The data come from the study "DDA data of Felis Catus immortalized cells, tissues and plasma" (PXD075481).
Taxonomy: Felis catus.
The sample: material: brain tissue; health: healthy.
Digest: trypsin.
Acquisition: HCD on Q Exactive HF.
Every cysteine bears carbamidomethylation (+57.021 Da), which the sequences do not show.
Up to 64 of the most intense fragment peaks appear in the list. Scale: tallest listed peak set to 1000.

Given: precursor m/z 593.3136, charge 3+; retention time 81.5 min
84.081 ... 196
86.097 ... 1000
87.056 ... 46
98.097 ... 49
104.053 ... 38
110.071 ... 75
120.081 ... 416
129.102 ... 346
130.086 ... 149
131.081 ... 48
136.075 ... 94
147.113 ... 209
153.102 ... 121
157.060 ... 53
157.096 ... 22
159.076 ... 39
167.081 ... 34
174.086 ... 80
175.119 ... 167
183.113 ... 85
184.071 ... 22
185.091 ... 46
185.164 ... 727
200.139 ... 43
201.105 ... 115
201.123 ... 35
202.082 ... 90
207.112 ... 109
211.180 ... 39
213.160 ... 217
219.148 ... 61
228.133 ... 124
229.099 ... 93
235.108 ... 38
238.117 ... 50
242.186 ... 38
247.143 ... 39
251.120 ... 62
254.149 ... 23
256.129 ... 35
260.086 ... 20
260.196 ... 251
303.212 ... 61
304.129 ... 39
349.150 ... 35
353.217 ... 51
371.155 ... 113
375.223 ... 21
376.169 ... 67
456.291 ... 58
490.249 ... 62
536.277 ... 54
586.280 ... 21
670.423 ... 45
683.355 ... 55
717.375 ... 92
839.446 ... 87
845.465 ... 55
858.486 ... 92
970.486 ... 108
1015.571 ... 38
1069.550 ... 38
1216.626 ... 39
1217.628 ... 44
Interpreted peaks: 84.081 (imm. K-17); 86.097 (imm. L/I); 87.056 (imm. N); 120.081 (imm. F); 129.102 (y1-18); 130.086 (y1-17); 147.113 (y1); 174.086 (int(NS-28)); 184.071 (int(NS-18)); 185.164 (a2); 200.139 (int(LN-28)); 202.082 (int(NS)); 207.112 (int(SF-28)); 213.160 (b2); 228.133 (int(LN)); 235.108 (int(SF)); 242.186 (y2-18); 260.086 (int(SDG)); 260.196 (y2); 349.150 (int(NSF)); 375.223 (y3); 490.249 (y4); 717.375 (y6); 845.465 (y7); 1015.571 (y9); 1217.628 (y11)
Suggested sequence: VLNSFSDGLKNIDDLK, confident, 99%
Molecular formula: C78H128N20O27; Cleavages seen: 9 of 15; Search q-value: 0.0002